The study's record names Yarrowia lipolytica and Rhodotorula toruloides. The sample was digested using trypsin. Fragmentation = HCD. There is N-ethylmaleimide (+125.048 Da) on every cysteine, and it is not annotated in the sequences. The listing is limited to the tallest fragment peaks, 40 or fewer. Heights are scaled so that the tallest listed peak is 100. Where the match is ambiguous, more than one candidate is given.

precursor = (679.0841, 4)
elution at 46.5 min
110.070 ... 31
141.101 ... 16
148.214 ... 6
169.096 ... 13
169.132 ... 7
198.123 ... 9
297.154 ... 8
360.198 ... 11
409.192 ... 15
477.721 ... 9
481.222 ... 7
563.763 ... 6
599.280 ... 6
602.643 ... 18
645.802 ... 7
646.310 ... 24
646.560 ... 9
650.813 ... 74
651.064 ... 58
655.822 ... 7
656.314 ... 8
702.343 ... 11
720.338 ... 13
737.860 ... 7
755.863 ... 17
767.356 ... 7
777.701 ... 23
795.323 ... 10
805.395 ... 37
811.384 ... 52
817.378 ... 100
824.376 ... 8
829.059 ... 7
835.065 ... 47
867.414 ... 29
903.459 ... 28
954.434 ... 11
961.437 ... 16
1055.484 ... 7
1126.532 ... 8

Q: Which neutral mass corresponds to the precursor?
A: 2712.307 Da, from (m/z − 1.00728) × 4.

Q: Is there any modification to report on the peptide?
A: None to report.

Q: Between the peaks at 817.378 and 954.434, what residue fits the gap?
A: The spacing comes out at 137.056. That corresponds to histidine (H), residue mass 137.059.

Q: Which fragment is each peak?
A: immonium H = 110.07; int PA-CO = 141.10; int PA = 169.10; y3 = 360.20; y8 2+ = 409.19; y9 2+ = 477.72; y11 2+ = 563.76; y12 2+ = 599.28; y18 3+ = 602.64; y26 4+ = 650.81; y26 4+ isotope = 651.06; y13 2+ = 655.82; b14 2+ = 702.34; y15 2+ = 755.86; y23 3+ = 777.70; y16 2+ = 805.40; y24 3+ = 811.38; y8 = 817.38; y25 3+ = 835.07; y26 3+ = 867.41; y18 2+ = 903.46; y9 = 954.43; y10 = 1055.48

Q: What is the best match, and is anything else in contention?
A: IPATGESDHPVVAELAATHPSSADNAR
Conf.: 99%
Alternative assignments: none in contention